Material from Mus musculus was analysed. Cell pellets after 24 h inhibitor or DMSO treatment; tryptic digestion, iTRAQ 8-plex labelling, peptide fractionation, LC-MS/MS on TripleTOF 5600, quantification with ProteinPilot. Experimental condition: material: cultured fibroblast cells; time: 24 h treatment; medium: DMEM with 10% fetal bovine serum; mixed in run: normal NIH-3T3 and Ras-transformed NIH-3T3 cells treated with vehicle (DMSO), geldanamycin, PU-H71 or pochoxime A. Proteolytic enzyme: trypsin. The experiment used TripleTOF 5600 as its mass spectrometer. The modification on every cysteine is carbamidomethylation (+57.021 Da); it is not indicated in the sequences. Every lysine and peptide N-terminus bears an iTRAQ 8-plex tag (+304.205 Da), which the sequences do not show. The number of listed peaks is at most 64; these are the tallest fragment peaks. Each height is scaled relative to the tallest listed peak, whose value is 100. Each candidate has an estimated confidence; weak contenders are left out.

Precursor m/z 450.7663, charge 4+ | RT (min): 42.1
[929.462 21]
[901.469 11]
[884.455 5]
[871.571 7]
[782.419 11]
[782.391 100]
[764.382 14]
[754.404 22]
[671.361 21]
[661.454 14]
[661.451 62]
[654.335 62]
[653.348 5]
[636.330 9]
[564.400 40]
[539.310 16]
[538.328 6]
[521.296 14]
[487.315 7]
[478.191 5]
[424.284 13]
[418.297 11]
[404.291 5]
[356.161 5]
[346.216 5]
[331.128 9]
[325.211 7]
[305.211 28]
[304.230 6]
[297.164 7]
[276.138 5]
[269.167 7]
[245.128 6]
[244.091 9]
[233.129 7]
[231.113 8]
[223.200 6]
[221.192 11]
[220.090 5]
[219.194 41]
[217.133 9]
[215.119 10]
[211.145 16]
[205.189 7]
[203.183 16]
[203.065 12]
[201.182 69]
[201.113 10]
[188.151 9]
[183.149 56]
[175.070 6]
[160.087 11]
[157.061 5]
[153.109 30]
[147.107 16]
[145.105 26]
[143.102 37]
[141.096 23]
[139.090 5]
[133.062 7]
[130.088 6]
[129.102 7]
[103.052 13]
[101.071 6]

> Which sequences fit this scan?
FSDQFPLPLK
Estimated probability: 99%
Could also be: none

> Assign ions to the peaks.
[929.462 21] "b5"
[901.469 11] "a5"
[884.455 5] "none"
[871.571 7] "none"
[782.419 11] "none"
[782.391 100] "b4"
[764.382 14] "b4-H2O"
[754.404 22] "a4"
[671.361 21] "none"
[661.454 14] "y3"
[661.451 62] "none"
[654.335 62] "b3"
[653.348 5] "none"
[636.330 9] "b3-H2O"
[564.400 40] "y2"
[539.310 16] "b2"
[538.328 6] "none"
[521.296 14] "b2-H2O"
[487.315 7] "none"
[478.191 5] "internal SDQF"
[424.284 13] "a1"
[418.297 11] "none"
[404.291 5] "none"
[356.161 5] "none"
[346.216 5] "none"
[331.128 9] "none"
[325.211 7] "none"
[305.211 28] "whole tag"
[304.230 6] "none"
[297.164 7] "none"
[276.138 5] "none"
[269.167 7] "none"
[245.128 6] "none"
[244.091 9] "none"
[233.129 7] "none"
[231.113 8] "none"
[223.200 6] "none"
[221.192 11] "none"
[220.090 5] "none"
[219.194 41] "none"
[217.133 9] "none"
[215.119 10] "none"
[211.145 16] "none"
[205.189 7] "none"
[203.183 16] "none"
[203.065 12] "none"
[201.182 69] "none"
[201.113 10] "none"
[188.151 9] "none"
[183.149 56] "none"
[175.070 6] "none"
[160.087 11] "none"
[157.061 5] "none"
[153.109 30] "none"
[147.107 16] "none"
[145.105 26] "none"
[143.102 37] "none"
[141.096 23] "none"
[139.090 5] "none"
[133.062 7] "none"
[130.088 6] "none"
[129.102 7] "none"
[103.052 13] "none"
[101.071 6] "imm. Q"